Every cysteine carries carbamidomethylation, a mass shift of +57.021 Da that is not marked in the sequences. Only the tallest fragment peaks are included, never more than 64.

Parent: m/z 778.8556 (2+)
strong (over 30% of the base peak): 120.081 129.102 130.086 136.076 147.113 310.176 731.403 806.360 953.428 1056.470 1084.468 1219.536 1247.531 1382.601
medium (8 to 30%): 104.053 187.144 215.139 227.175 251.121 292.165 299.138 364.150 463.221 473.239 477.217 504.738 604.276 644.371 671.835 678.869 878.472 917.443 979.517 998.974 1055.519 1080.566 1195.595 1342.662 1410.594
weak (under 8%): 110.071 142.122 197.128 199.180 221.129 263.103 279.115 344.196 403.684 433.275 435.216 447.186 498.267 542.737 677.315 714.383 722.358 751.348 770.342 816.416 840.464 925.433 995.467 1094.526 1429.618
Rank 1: MFRQNEFMYYK (confidence 99%)
Calculated monoisotopic mass: 1555.6952 Da | Intensity explained: 67% | Cleavages seen: 8 of 10
Matched peaks: 136.08: imm(Y) | 1084.47: b8 | 1247.53: b9 | 1219.54: a9 | 310.18: y2 | 147.11: y1 | 129.10: y1-18 | 953.43: b7 | 120.08: imm(F) | 130.09: y1-17 | 1056.47: a8 | 806.36: b6 | 1382.60: a10 | 1410.59: b10 | 473.24: y3 | 104.05: imm(M) | 477.22: b7^2+ | 251.12: a2 | 604.28: y4 | 292.17: y2-18 | 925.43: a7 | 403.68: b6^2+ | 435.22: b3 | 751.35: y5 | 542.74: b8^2+ | 770.34: parent-17^2+ | 279.12: b2 | 677.32: b5
Probable co-eluting peptide: LTFDTTFSPNTGKK, charge 2, m/z 778.90; its peaks: 215.14: b2 | 433.28: y4 | 644.37: y6 | 731.40: y7 | 878.47: y8 | 979.52: y9 | 1080.57: y10 | 1195.60: y11 | 1342.66: y12

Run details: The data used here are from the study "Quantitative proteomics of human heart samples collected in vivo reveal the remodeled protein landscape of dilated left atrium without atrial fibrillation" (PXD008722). The analysed material came from Homo sapiens. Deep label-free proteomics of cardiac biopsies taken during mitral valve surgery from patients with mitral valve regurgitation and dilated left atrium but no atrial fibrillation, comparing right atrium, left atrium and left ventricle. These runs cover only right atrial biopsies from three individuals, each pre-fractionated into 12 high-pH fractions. Proteins were proteolysed with trypsin. Fragmentation by HCD; spectra measured on Q Exactive.